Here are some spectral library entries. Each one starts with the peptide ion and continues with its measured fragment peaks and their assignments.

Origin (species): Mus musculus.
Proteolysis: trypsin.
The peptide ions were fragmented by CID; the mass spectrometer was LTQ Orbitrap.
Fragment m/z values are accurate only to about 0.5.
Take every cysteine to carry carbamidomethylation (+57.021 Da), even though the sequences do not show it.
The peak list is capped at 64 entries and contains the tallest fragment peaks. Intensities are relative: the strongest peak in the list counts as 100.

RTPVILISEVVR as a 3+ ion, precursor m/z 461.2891
175.19 6 y_1
227.23 2
274.32 9 y_2
295.24 8 y_5^2
301.30 6
330.01 2
341.00 26 b_6^2
343.27 3
351.86 14 y_6^2
373.43 12 y_3
374.53 4 y_3 13C
388.41 2
397.50 100 b_7^2
398.43 4
399.36 4
400.03 4
408.36 9 y_7^2
408.98 5
418.45 3
432.40 3
439.94 2
440.83 18 b_8^2
441.45 17
443.63 4
444.27 4
445.12 2
448.49 3
453.36 2
454.39 4 b_4
455.30 3
481.73 3
496.42 20 b_9-H2O^2
502.46 14 y_4
503.41 4 y_4 13C
505.48 14 b_9^2 or y_9-H2O^2
506.93 2
519.24 3
526.32 2
538.83 3
554.85 22 b_10^2
555.49 7
556.30 5
567.35 21 b_5
568.46 5 b_5 13C
571.33 6
589.32 63 y_5
590.31 16 y_5 13C
591.32 5
592.72 3
598.46 2
604.54 31 b_11^2
648.52 2
654.61 3
680.54 34 b_6
681.55 16 b_6 13C
696.36 4
702.45 17 y_6
703.51 7 y_6 13C
753.64 2
779.42 2
793.74 5 b_7
798.59 3
815.69 5 y_7
816.60 2 y_7 13C
Assignment confidence: almost certain, 99%

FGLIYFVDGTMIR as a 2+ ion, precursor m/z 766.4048
318.15 16
403.42 22 a_4
431.21 16
439.44 9
481.40 12
520.39 10 y_4
522.92 9
566.35 17
577.41 43 y_5
578.46 15 y_5 13C
594.46 22 b_5
595.51 14
608.47 10
656.05 8
658.08 9
664.60 8 y_11^2
692.40 57 y_6
693.47 18 y_6 13C
695.43 9
711.25 8
712.59 8
713.57 9 a_6
721.25 11
727.22 13
734.24 9
740.66 9
741.55 18 b_6
742.50 15
747.40 18
748.43 38
749.46 30
750.58 12
755.44 9
757.30 18
758.19 13
791.56 56 y_7
792.60 22 y_7 13C
804.50 8
811.74 9
815.91 9
840.70 16 b_7
841.72 23
842.56 8
848.76 10
863.37 9
901.21 9
906.20 11
929.62 14
938.70 69 y_8
939.71 83
940.72 25
955.66 27 b_8
956.69 9 b_8 13C
1028.62 10
1084.87 10
1101.68 92 y_9
1102.63 100
1103.70 27
1154.61 10
1214.81 13 y_10
1215.63 16
1216.60 9
1357.97 11
1358.74 12
Assignment confidence: almost certain, 99%